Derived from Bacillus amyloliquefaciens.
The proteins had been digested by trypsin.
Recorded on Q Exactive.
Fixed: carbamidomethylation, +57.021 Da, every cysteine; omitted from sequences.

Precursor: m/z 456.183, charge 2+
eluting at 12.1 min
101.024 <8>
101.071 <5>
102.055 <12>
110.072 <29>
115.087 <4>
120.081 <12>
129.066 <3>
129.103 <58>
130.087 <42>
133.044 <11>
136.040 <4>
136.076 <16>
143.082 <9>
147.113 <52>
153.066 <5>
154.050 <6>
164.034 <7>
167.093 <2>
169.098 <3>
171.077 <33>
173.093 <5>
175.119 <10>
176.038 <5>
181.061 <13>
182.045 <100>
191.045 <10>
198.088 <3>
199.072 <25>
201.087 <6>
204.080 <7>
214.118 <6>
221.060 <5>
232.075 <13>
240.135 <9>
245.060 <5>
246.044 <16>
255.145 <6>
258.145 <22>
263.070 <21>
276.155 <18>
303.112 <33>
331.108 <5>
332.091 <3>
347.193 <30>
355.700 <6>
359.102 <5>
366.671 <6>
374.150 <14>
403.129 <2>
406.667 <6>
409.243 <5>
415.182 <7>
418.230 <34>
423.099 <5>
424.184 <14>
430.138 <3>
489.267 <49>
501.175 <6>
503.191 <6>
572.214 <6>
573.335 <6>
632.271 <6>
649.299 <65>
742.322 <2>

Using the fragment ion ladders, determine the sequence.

With a charge of 2+, the precursor at m/z 456.183 amounts to 910.351 Da as a neutral molecule.

Start at 19.018 (water plus a proton) and follow the y series from the C-terminus:
y1 147.113: +128.095 = K
y2 276.155: +129.042 = E
y3 347.193: +71.038 = A
y4 418.230: +71.037 = A
y5 489.267: +71.037 = A
y6 649.299: +160.032 = C(+57.02)
What remains between the final y ion and the whole peptide (MH+)? 262.06 = tentatively D + M(+15.99), order unknown

Reading the b ions from the N-terminus, with a proton (1.007) as the start:
b2 263.070: +262.063 = tentatively D + M(+15.99), or M + M, order unknown
b3 423.099: +160.029 = C(+57.02)

Partial sequence: <gap 262.063>CAAAEK.

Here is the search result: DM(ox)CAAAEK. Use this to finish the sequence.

DM(ox) weighs 262.062, for the gap of 262.063.
The peptide's calculated mass is 910.352 Da.

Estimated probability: 99%
Assignments:
* 102.055 = imm(E)
* 129.103 = y1-H2O
* 130.087 = y1-NH3
* 133.044 = imm(C(cam))
* 147.113 = y1
* 199.072 = b2-CH4SO
* 214.118 = internal AAA
* 245.060 = b2-H2O
* 258.145 = y2-H2O
* 263.070 = b2
* 276.155 = y2
* 303.112 = internal CAA
* 347.193 = y3
* 359.102 = b3-CH4SO
* 374.150 = internal CAAA
* 418.230 = y4
* 423.099 = b3
* 424.184 = prec-CH4SO++
* 430.138 = b4-CH4SO
* 489.267 = y5
* 501.175 = b5-CH4SO
* 572.214 = b6-CH4SO
* 632.271 = y6-NH3
* 649.299 = y6